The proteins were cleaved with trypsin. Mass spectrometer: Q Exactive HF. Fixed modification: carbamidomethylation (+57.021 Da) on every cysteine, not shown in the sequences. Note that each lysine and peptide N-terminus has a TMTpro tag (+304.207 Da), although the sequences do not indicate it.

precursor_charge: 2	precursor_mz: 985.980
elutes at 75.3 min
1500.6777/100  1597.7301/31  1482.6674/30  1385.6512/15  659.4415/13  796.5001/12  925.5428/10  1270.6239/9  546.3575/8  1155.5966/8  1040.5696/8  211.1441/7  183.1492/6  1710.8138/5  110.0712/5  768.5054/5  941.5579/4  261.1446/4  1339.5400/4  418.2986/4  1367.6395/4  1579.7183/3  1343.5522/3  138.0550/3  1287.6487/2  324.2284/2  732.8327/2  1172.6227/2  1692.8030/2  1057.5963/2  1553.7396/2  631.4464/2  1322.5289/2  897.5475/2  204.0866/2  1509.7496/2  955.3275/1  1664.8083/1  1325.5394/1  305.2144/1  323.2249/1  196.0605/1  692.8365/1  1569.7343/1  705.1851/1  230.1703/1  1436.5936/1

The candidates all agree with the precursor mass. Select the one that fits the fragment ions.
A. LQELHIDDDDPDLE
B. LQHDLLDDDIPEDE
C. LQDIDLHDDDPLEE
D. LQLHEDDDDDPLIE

Best fit: D

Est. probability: 0.99
Annotated peaks: 261.1446 = y2; 418.2986 = b1; 546.3575 = b2; 659.4415 = b3; 796.5001 = b4; 925.5428 = b5; 1040.5696 = b6; 1155.5966 = b7; 1270.6239 = b8; 1385.6512 = b9; 1500.6777 = b10; 1597.7301 = b11; 1710.8138 = b12; 1367.6395 = b9-H2O; 1482.6674 = b10-H2O; 1579.7183 = b11-H2O; 1692.8030 = b12-H2O; 631.4464 = a3; 768.5054 = a4; 897.5475 = a5; 1569.7343 = a11; 183.1492 = int. PL-CO; 211.1441 = int. PL; 324.2284 = int. PLI; 110.0712 = imm H; 305.2144 = cleaved tag